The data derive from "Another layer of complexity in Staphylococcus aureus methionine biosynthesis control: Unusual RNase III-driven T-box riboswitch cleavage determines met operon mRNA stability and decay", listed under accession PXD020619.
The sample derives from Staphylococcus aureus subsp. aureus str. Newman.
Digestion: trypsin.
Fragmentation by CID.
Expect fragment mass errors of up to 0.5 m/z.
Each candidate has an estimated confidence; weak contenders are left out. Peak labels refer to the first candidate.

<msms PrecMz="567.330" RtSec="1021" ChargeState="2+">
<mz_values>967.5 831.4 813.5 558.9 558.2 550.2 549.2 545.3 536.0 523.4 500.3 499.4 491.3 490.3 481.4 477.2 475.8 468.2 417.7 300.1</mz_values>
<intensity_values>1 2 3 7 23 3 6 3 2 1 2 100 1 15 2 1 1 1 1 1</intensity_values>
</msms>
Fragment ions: {"813.5": "b7", "490.3": "b8 2+", "558.2": "prec-H2O 2+"}
Interpretation: R[+10.0083]GFTNINR[+10.0083]K[+8.0142] (40%) / none of these (60%)